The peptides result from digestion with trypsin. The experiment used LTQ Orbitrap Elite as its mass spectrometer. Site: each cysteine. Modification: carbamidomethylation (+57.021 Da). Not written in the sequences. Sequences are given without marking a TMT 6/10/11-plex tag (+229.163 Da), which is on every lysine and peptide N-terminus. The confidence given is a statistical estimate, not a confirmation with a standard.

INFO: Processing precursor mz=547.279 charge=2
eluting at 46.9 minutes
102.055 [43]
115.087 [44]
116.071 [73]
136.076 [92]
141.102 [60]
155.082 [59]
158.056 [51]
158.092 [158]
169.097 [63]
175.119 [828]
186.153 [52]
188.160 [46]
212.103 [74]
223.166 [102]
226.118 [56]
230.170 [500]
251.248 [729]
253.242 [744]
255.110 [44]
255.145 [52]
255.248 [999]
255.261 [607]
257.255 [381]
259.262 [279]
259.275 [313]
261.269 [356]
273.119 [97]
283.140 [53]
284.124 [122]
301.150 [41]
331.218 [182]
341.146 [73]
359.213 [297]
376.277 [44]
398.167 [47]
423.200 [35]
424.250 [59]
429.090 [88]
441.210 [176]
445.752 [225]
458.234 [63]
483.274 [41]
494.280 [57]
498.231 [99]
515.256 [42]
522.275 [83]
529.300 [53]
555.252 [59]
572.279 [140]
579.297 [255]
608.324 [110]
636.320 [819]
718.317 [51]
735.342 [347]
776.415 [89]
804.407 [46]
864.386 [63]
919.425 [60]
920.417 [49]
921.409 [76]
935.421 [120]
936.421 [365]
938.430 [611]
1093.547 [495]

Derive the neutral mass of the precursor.
It is 1092.543 Da, since (m/z − 1.00728) × 2 gives that value.

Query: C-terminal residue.
R, that is, arginine.

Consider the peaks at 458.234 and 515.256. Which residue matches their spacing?
The peaks are 57.022 apart, matching glycine (G) with residue mass 57.021.

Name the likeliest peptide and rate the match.
EYGGPADR
Reliability: 0.99

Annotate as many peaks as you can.
175.119,y1
458.234,y4
515.256,y5
572.279,y6
735.342,y7
359.213,b1
522.275,b2
579.297,b3
636.320,b4
804.407,b6
158.092,y1-NH3
273.119,y2-NH3
441.210,y4-NH3
498.231,y5-NH3
555.252,y6-NH3
718.317,y7-NH3
331.218,a1
494.280,a2
608.324,a4
776.415,a6
1093.547,prec
212.103,GGP internal
226.118,GPA internal
283.140,GGPA internal
284.124,PAD internal
341.146,GPAD internal
102.055,imm. E
136.076,imm. Y
230.170,tag ion

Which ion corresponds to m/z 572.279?
What appears at m/z 572.279 is y6, namely the last 6 residues (GGPADR), charge 1+.

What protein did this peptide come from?
Thyroid hormone receptor associated protein 3b (A0A3Q2DLH1), residues 739 to 746.

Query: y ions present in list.
y1, y4, y5, y6 and y7.